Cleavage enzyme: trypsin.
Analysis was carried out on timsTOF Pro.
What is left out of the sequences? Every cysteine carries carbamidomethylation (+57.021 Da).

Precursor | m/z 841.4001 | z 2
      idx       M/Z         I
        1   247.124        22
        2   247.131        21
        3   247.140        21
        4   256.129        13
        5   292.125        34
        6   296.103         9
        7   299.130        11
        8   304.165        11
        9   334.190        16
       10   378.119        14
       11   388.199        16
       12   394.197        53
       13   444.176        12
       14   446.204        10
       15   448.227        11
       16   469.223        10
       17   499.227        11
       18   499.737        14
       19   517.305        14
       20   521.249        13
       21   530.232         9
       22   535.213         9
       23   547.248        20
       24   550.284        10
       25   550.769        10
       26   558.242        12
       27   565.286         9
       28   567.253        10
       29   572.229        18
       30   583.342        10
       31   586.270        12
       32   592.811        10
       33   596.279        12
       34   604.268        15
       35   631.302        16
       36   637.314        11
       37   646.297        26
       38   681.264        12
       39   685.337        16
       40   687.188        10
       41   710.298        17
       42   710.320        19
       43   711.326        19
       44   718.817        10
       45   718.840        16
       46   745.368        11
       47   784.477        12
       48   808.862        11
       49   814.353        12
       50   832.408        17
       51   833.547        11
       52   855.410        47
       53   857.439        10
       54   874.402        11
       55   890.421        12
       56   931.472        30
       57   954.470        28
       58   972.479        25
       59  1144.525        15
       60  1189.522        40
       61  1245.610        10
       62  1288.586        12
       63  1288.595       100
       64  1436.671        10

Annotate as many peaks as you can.
247.131 -> y2 | 394.197 -> y3 | 550.284 -> y5 | 710.320 -> y6 | 292.125 -> b2 | 547.248 -> b5 | 604.268 -> b6 | 972.479 -> b10 | 1189.522 -> b12 | 1288.595 -> b13 | 530.232 -> b5-NH3 | 586.270 -> b6-H2O | 855.410 -> b9-H2O | 954.470 -> b10-H2O | 256.129 -> int PAS | 304.165 -> int GVF

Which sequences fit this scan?
YQPASGPATVCGVFVE [99%]

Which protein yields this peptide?
Metallophosphatase domain protein (CCNA_03353, A0A0H3CEN8), residues 235 to 250.

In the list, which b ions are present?
b2, b5, b6, b10, b12 and b13.

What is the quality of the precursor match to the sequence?
Since the calculated m/z is 841.3982, the error works out to +2.3 ppm.